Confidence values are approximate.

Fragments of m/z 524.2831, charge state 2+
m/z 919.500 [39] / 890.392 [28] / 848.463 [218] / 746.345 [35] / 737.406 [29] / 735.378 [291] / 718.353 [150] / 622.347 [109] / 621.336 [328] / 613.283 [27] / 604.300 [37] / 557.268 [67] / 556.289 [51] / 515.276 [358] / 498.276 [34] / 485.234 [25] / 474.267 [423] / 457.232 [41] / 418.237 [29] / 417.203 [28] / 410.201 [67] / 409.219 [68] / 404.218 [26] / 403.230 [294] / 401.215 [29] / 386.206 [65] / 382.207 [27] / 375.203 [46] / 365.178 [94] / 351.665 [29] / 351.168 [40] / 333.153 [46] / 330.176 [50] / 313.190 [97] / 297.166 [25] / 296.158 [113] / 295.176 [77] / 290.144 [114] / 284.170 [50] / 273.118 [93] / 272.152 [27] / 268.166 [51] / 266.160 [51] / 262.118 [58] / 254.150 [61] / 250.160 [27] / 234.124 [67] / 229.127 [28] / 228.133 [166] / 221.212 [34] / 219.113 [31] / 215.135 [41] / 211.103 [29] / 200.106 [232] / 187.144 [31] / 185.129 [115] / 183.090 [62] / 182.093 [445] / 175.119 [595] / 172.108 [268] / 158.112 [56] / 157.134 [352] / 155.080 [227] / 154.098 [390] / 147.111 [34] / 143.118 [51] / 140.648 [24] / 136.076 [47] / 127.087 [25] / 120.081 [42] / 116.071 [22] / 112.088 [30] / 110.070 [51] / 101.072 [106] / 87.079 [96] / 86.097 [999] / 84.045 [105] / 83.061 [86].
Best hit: QALNFALDR (almost certain)
Elemental formula: C46H74N14O14; Monoisotopic mass: 1046.5509 Da; Precursor mass error: +0.7 ppm; Bonds covered: 8 of 8; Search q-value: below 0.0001; Protein: Oligopeptide-binding protein AmiA (amiA, P18791); Protein positions: 341-349; Protein's organism: Streptococcus pneumoniae; Order not fixed by the main ion series: none
What each peak is: y1 +R at 175.119, y2 +D at 290.144, y3 +L at 403.230, y4 +A at 474.267, y5 +F at 621.336, y6 +N at 735.378, y7 +L at 848.463, y8 +A at 919.500, b2 +QA at 200.106, b3 +L at 313.190, y2-NH3 at 273.118, y3-NH3 at 386.206, y6-NH3 at 718.353, b2-H2O at 182.093, b3-H2O at 295.176, b3-NH3 at 296.158, b4-H2O at 409.219, b4-NH3 at 410.201, b5-H2O at 556.289, b5-NH3 at 557.268, a1 at 101.072, a2 at 172.108, precursor-H2O²⁺ at 515.276, int. AL-CO at 157.134, int. AL at 185.129, int. FA at 219.113, int. LN at 228.133, int. NF-CO at 234.124, int. NF at 262.118, int. NFA at 333.153, int. LNF at 375.203, imm Q-NH3 at 84.045, imm L/I at 86.097, imm R-NH3 at 112.088, imm F at 120.081

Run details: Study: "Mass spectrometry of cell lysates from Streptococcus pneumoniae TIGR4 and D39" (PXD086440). Organisms in this study: Streptococcus pneumoniae TIGR4 and Streptococcus pneumoniae D39. Conditions of this sample: strain: D39; genotype: wild type; material: cell lysate; extract: size-exclusion fractions 4-5, >10 kDa, SDS-PAGE band. Proteolysis was carried out with trypsin. MS/MS acquired on Q Exactive HF.